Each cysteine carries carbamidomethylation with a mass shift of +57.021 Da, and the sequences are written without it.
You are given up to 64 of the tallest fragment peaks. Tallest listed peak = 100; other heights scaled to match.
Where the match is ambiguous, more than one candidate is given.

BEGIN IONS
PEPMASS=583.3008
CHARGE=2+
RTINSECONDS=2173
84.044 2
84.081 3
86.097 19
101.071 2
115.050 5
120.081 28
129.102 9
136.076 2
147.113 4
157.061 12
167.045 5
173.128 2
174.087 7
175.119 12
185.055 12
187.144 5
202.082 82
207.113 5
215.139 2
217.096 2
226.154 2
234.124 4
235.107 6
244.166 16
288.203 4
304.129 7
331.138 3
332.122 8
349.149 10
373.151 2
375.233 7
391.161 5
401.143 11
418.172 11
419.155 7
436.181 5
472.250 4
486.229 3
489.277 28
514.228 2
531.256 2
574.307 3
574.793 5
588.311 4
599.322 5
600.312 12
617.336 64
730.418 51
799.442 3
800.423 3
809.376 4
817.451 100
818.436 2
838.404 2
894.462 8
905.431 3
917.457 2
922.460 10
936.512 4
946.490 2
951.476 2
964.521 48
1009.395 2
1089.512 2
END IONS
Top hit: SNFSIQNSLR
Assignment confidence: secure
Modified residues: none; Molecular formula: C49H80N16O17; Theoretical neutral mass: 1164.5887 Da; Precursor error: -1.4 ppm; Bond coverage: 8 of 9; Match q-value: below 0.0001; Source protein: Nephrocystin 3-like N-terminal domain-containing protein (SMACR_04673, A0A8S8ZQF2); Protein's organism: Sordaria macrospora; Stretches of unproven order: S1-N2
Interpreted peaks: [(84.044, "immonium Q-17"), (86.097, "immonium L/I"), (101.071, "immonium Q"), (120.081, "immonium F"), (174.087, "a2"), (175.119, "y1"), (185.055, "b2-17"), (202.082, "b2"), (207.113, "int. FS-28"), (217.096, "int. FS-18"), (235.107, "int. FS"), (288.203, "y2"), (331.138, "b3-18"), (332.122, "b3-17"), (349.149, "b3"), (375.233, "y3"), (418.172, "b4-18"), (419.155, "b4-17"), (436.181, "b4"), (472.250, "y4-17"), (489.277, "y4"), (531.256, "b5-18"), (574.793, "parent-17^2"), (599.322, "y5-18"), (600.312, "y5-17"), (617.336, "y5"), (730.418, "y6"), (799.442, "y7-18"), (800.423, "y7-17"), (817.451, "y7"), (964.521, "y8")]

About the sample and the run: Species: Sordaria macrospora. The sample: strain: R19027 (wild type); genotype: wild type; genome: PRJNA391581; material: mycelium; time: 7 days; medium: BMM liquid medium; method: trypsin digestion, pH 8. The peptides come from proteins digested with trypsin.